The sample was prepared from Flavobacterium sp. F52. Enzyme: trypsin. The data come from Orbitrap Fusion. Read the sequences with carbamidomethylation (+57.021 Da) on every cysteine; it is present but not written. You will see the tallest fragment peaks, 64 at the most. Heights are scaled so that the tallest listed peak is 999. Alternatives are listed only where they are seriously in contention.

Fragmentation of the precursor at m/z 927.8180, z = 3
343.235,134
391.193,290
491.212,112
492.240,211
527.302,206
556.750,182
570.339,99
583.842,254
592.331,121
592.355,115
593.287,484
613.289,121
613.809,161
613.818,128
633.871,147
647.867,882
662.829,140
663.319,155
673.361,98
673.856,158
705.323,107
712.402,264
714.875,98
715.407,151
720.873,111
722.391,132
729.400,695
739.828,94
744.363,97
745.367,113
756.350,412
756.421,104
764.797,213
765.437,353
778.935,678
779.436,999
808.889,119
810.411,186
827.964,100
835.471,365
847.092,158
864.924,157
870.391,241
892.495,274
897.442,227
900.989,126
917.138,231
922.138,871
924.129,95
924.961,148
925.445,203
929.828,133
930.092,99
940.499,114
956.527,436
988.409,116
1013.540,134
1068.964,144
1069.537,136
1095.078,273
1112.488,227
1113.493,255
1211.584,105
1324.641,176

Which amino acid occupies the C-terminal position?
Residue: arginine (R).

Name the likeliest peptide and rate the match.
VQKENIDILLQYVINQNYTTSER, 0.99

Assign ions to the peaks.
y3 at 391.193 | y8-NH3^2 at 491.212 | y4 at 492.240 | b9^2 at 527.302 | y9^2 at 556.750 | b10^2 at 583.842 | y5 at 593.287 | y10^2 at 613.289 | b11^2 at 647.867 | y11^2 at 662.829 | b6 at 712.402 | b12^2 at 729.400 | y12^2 at 744.363 | y6 at 756.350 | b13^2 at 778.935 | b13^2 isotope at 779.436 | b7-NH3 at 810.411 | b14^2 at 835.471 | y14^2 at 864.924 | y7 at 870.391 | b15^2 at 892.495 | parent-NH3^3 at 922.138 | b8 at 940.499 | b16^2 at 956.527 | b17^2 at 1013.540 | b18^2 at 1095.078 | y9 at 1112.488 | y9 isotope at 1113.493 | y11 at 1324.641

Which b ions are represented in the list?
b6, b8, b9, b10, b11, b12, b13, b14, b15, b16, b17 and b18.

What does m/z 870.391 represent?
The ion at m/z 870.391 is y7, corresponding to the last 7 residues (NYTTSER), charge 1+.

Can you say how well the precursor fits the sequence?
That is an error of -0.8 ppm, since the calculated m/z is 927.8188.